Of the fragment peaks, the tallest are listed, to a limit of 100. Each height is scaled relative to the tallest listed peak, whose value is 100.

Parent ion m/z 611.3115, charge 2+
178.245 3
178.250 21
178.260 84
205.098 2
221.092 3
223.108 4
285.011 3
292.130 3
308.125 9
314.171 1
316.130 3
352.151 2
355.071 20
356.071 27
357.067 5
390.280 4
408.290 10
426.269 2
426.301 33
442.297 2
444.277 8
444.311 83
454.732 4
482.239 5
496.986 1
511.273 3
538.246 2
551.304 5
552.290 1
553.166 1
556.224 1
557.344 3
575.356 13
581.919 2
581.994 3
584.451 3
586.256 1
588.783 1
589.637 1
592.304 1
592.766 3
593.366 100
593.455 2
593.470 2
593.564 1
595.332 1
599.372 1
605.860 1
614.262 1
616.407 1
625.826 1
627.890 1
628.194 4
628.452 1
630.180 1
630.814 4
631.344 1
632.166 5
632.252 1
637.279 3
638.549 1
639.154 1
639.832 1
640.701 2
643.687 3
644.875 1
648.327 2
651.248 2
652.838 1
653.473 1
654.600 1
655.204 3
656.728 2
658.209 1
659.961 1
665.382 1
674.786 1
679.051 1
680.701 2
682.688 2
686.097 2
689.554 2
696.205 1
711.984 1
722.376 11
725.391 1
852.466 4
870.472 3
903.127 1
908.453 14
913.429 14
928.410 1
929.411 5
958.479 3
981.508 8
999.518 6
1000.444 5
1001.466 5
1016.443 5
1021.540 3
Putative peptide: EAIWEKIEGF
Reliability: 90%
Modified residues: none
Error: +0.6 ppm
Share of listed intensity explained: 11%
Backbone bonds with an ion: 5 of 9
Protein: A-kinase anchor protein 6 (AKAP6, Q13023)
Peak assignments:
m/z 908.453: y7
m/z 722.376: y6
m/z 981.508: b8-H2O
m/z 999.518: b8
m/z 482.239: b4-H2O
m/z 852.466: b7-H2O
m/z 454.732: y7^2
m/z 223.108: y2
m/z 870.472: b7
m/z 511.273: y8^2
m/z 1021.540: y8
m/z 352.151: y3
m/z 205.098: y2-H2O
m/z 314.171: b3

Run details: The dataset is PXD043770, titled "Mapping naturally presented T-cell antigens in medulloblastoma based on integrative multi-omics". The sample was prepared from Homo sapiens. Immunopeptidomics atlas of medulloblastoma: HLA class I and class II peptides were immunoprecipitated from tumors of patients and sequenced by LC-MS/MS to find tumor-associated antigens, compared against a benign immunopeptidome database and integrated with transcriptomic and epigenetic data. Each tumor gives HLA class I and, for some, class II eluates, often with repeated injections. Recorded for this sample: material: brain tumor tissue; clinical group: medulloblastoma; extract: HLA class I immunoprecipitation (W6/32). Proteolytic digestion was not part of the sample preparation. The mass spectrometer used was Orbitrap Fusion Lumos, with CID as the fragmentation method.